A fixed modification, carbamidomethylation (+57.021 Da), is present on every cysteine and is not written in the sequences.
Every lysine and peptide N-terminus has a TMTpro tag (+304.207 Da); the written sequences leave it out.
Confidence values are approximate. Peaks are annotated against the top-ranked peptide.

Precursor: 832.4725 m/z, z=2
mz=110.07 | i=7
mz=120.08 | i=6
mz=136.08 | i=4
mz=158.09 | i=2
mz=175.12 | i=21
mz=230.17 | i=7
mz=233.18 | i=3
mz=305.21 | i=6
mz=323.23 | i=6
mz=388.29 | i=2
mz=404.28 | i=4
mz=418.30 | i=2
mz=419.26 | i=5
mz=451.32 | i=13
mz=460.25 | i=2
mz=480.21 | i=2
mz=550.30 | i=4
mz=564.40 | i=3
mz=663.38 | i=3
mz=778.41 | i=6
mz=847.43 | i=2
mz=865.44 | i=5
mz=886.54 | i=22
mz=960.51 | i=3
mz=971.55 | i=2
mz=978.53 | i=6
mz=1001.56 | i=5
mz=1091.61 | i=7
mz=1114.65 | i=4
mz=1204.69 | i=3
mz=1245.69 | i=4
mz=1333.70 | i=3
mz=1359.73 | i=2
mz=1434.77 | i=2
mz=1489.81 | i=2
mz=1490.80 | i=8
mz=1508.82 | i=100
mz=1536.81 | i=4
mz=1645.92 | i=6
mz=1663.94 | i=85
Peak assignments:
175.12	y1
460.25	y4
886.54	y8
1001.56	y9
1114.65	y10
1245.69	y11
419.26	b1
550.30	b2
663.38	b3
778.41	b4
865.44	b5
978.53	b6
1091.61	b7
1204.69	b8
158.09	y1-NH3
847.43	b5-H2O
960.51	b6-H2O
1663.94	p
305.21	cleaved tag
Top hit: NMIDSLLLVADR
Confidence: firm, 99%
Runners-up: none found
Modifications: only the fixed ones
Chemical formula: C66[13C]7H127N17[15N]2O22S
Monoisotopic mass: 1662.9299 Da
Error: +0.3 ppm
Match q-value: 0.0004
Protein: Glypican-1 (GPC1, A0A9F2R7D4)
Organism: Python bivittatus
Precursor neutral mass: 1662.930 Da
Residues the ladder does not order: V9-D11

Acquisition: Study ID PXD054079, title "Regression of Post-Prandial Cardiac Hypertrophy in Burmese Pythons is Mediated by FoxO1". Organism: Python bivittatus. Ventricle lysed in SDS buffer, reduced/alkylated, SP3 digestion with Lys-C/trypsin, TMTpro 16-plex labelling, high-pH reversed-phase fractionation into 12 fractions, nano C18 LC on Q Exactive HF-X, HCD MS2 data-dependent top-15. The sample: material: heart ventricle tissue; mixed: pooled feeding timepoints (TMT multiplex). The protein sample was treated with trypsin for digestion. MS instrument: Q Exactive HF-X. Fragment peaks have been charge-reduced to 1+ wherever their charge could be determined.